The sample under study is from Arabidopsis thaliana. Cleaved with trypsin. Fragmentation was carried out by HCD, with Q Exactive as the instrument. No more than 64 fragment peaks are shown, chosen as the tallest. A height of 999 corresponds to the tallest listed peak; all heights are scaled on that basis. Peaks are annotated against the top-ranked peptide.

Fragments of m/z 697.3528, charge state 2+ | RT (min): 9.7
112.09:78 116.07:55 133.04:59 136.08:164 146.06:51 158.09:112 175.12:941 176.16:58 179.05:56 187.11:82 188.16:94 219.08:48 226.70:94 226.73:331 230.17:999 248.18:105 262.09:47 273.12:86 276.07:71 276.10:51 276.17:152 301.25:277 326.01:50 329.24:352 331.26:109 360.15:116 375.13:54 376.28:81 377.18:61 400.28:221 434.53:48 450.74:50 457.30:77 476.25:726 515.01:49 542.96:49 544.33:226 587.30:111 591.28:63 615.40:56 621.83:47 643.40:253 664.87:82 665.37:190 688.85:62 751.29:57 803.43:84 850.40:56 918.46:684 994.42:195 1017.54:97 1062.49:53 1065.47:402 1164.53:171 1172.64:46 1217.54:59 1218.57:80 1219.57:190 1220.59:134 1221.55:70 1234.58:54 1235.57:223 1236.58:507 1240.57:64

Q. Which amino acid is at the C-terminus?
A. R, that is, arginine.

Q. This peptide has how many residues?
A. The peptide has 11 residues.

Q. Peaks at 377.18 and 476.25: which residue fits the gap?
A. Gap: 99.07 | Match: valine (V) | Residue mass: 99.07

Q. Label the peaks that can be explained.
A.
mz,ion
175.12,y1 +R
377.18,y3 +SD
476.25,y4 +V
591.28,y5 +D
994.42,y9
1065.47,y10 +A
329.24,b1 +[+229.1629]-V
400.28,b2 +A
457.30,b3 +G
544.33,b4 +S
643.40,b5 +V
803.43,b6 +C[+57.0215]
918.46,b7 +D
1017.54,b8 +V
158.09,y1-NH3
273.12,y2-NH3
360.15,y3-NH3
301.25,a1
615.40,a5
187.11,int(SV)
276.07,int(C[+57.0215]D)
375.13,int(VC[+57.0215]D)
112.09,R-NH3 immonium
133.04,C(cam) immonium
230.17,whole tag

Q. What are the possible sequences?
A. [+229.1629]-VAGSVC[+57.0215]DVSDR (good, 90%)

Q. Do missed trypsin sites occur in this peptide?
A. Zero.

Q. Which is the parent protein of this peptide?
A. Tropinone reductase homolog At2g29260, chloroplastic (At2g29260, Q9ZW12), residues 121 to 131; it is shared, with other genes numbering 1.

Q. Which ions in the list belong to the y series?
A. y1, y3, y4, y5, y9 and y10.